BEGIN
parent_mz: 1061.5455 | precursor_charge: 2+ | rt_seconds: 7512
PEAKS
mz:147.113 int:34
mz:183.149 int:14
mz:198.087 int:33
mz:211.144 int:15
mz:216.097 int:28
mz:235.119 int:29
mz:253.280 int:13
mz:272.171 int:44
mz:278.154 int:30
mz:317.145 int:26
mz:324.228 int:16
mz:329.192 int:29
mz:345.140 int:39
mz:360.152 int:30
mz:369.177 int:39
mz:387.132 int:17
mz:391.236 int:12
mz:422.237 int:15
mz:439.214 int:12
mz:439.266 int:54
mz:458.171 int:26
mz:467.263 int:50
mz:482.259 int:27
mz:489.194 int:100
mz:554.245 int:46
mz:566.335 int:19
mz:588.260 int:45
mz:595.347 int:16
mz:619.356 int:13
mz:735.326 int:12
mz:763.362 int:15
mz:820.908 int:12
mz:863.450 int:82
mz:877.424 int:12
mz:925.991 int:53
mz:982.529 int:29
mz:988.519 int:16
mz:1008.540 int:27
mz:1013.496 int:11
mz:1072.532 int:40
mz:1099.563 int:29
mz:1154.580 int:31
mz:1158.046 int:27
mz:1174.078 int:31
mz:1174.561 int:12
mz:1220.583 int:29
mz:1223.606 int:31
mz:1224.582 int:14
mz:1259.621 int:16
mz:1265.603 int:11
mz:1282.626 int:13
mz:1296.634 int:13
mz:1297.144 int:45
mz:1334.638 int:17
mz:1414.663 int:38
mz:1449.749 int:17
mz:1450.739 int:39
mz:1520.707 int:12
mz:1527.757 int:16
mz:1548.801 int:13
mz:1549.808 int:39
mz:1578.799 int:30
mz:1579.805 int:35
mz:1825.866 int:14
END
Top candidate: (carb)-DIPILLGHGNADPLVDYEK
Chance of being right: 85%
Modifications: carbamylation on the N-terminus
Formula: C95H148N24O31
Precursor error: +1.0 ppm
Intensity explained: 27%
Backbone bonds with an ion: 11 of 18
Source protein: palmitoyl-protein hydrolase (NEMVEDRAFT_v1g230518, A7SM87)
Stretches of unproven order: G7-H8, G9-D12, P13-V15, Y17-E18
Peak labels: 863.45 = y7; 925.99 = y17 2+; 554.25 = y4; 369.18 = b3; 1414.66 = y13; 147.11 = y1; 982.53 = y18 2+; 1220.58 = y11; 482.26 = b4; 1259.62 = b12; 595.35 = b5; 324.23 = int. IPI; 1527.76 = y14; 820.91 = y15 2+; 439.21 = y3

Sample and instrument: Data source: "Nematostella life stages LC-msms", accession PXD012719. Sample source (organism): Nematostella vectensis. Proteins were subjected to digestion with trypsin. The instrument was Q Exactive, and the fragmentation method was HCD.